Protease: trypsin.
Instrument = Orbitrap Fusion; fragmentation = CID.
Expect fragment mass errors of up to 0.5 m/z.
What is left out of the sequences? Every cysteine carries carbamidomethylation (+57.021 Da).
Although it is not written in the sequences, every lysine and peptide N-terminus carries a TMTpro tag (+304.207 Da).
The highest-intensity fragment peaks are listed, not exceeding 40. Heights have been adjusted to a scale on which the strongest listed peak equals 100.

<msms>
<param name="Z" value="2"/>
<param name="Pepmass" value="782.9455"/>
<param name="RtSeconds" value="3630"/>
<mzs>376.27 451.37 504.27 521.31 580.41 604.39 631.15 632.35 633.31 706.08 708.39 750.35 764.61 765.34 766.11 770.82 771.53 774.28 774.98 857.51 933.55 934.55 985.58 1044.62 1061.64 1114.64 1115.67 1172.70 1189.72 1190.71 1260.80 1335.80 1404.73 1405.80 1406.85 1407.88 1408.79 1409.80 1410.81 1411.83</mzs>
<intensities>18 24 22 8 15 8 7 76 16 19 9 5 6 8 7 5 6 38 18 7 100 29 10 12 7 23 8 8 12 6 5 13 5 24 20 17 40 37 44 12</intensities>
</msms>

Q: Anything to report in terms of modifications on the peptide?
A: Nope.

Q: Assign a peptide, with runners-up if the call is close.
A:
1) AQQPQQEK (99%)

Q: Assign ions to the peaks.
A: 933.55 [y5+]; 632.35 [b3+]; 774.28 [prec-H2O++]; 934.55 [y5+ iso1]; 451.37 [y1+]; 1114.64 [b7+]; 504.27 [b2+]; 376.27 [b1+]; 633.31 [b3+ iso1]; 580.41 [y2+]; 1189.72 [y7+]; 1044.62 [y6-NH3+]; 985.58 [b6+]; 708.39 [y3+]; 1115.67 [b7+ iso1]; 1172.70 [y7-NH3+]; 604.39 [a3+]; 857.51 [b5+]; 1061.64 [y6+]; 1190.71 [y7+ iso1]

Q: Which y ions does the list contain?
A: y1, y2, y3, y5, y6 and y7.

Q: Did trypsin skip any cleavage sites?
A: None present.

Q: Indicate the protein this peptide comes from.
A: Putative BMP-2-inducible kinase-like protein (BMP2KL, Q5H9B9), residues 123 to 130 (not unique: other genes encoding it, 1).

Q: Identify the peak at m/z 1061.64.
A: m/z 1061.64 represents y6+, namely the last 6 residues (QPQQEK), charge 1+.